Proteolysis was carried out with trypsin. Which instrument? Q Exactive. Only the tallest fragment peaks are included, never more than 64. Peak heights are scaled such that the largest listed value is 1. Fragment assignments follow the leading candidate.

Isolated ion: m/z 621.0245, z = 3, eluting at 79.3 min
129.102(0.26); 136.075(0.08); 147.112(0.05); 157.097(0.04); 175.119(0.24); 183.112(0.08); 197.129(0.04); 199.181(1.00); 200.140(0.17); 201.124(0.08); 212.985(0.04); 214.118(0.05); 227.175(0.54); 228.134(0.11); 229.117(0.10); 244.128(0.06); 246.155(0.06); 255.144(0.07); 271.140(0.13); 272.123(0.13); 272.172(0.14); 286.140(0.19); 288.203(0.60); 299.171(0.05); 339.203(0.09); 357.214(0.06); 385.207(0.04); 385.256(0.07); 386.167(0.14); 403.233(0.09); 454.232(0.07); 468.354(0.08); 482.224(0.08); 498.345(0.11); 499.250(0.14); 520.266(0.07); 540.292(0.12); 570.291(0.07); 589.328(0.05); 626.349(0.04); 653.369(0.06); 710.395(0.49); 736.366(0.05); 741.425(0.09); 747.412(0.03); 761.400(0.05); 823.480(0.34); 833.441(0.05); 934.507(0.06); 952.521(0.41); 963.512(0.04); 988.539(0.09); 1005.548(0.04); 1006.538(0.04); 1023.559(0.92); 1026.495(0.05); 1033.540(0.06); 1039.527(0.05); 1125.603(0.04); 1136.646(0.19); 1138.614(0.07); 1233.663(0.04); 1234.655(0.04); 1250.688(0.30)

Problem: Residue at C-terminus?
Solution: The residue is arginine (R).

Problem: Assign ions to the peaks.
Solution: 175.119 = y(1) +R, 288.203 = y(2) +L, 403.233 = y(3) +D, 540.292 = y(4) +H, 653.369 = y(5) +L, 710.395 = y(6) +G, 823.480 = y(7) +I, 952.521 = y(8) +E, 1023.559 = y(9) +A, 1136.646 = y(10) +I, 1250.688 = y(11) +N, 761.400 = y(14)²⁺ +DGV, 227.175 = b(2) +IL, 934.507 = y(8)-H2O, 1005.548 = y(9)-H2O, 1006.538 = y(9)-NH3, 1233.663 = y(11)-NH3, 199.181 = a(2), 129.102 = internal GV-CO, 157.097 = internal GV, 200.140 = internal NI-CO, 201.124 = internal ID-CO, 214.118 = internal VN, 228.134 = internal NI, 229.117 = internal ID, 271.140 = internal GVN, 272.123 = internal DGV, 286.140 = internal IDG, 299.171 = internal NIA, 385.207 = internal IDGV, 386.167 = internal DGVN

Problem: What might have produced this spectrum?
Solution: ILIDGVNIAEIGLHDLR - very high